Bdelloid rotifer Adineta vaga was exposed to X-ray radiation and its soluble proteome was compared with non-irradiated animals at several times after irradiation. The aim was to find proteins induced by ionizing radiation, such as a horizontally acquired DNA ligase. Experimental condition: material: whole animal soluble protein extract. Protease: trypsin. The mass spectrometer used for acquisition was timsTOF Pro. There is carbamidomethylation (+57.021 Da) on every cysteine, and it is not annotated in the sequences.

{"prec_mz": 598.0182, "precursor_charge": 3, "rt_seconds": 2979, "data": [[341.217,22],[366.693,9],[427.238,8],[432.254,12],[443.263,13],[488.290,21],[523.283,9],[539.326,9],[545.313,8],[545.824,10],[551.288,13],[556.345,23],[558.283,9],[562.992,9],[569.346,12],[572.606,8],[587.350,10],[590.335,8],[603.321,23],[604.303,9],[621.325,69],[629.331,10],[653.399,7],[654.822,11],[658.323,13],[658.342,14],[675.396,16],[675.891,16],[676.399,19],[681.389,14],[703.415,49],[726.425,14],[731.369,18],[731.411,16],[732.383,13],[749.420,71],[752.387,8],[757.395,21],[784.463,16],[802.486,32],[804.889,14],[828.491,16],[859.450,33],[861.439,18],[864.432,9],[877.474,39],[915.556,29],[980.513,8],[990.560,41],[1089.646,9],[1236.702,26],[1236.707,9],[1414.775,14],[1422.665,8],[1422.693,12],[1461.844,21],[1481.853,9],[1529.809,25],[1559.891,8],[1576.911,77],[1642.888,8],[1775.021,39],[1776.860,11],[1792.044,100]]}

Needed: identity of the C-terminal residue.
K, that is, lysine.

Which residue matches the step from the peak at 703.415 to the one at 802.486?
The match is valine (V): gap 99.071, residue mass 99.068.

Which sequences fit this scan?
SKNILFVIQKPDVYK (prob. 0.99)

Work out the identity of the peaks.
ion	m/z
y5	621.325
y6	749.420
y7	877.474
y8	990.560
y9(2+)	545.313
y10	1236.702
y11(2+)	675.396
y13	1576.911
b4	443.263
b5	556.345
b6	703.415
b7	802.486
b8	915.556
y5-18	603.321
y5-17	604.303
y6-18	731.411
y13-17	1559.891
b5-17	539.326
b7-18	784.463
prec	1792.044
int(NIL)	341.217
int(NILF)	488.290
y11(2+) M+1	675.891
y11(2+) M+2	676.399